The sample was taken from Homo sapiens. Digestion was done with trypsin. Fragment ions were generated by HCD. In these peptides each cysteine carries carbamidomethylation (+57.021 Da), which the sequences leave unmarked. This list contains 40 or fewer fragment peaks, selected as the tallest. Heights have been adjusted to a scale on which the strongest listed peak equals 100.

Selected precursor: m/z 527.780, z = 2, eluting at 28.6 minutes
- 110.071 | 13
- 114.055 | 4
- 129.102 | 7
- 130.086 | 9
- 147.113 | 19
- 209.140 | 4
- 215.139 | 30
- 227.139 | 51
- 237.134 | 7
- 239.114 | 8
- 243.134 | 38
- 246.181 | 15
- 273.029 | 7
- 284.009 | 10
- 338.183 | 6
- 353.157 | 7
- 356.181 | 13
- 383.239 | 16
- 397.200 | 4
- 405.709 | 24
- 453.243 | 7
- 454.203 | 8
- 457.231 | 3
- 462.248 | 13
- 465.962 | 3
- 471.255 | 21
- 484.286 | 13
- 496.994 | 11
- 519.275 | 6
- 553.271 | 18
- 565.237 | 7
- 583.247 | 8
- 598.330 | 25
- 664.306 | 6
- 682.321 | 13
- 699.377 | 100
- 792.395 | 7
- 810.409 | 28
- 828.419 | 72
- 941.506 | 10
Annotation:
- y6, 699.377
- y7, 828.419
- b2, 227.139
- internal LE, 243.134
- internal LE-CO, 215.139
- y7-H2O, 810.409
- y5, 598.330
- y7-H2O++, 405.709
- y8++, 471.255
- y1, 147.113
- y3, 383.239
- y2, 246.181
- b3, 356.181
- y8-H2O++, 462.248
- imm. H, 110.071
- y4, 484.286
- y8, 941.506
- y1-NH3, 130.086
- internal TNTH, 454.203
- internal TH, 239.114
- y1-H2O, 129.102
- internal HV, 237.134
- internal NTH, 353.157
- internal THV, 338.183
- internal HV-CO, 209.140
- b1, 114.055
- b4, 457.231
Peptide: (+42.01)-ALETNTHVK - 0.99
Elemental formula: C45H75N13O16
Calculated mass: 1053.5455 Da
Residues the ladder does not order: none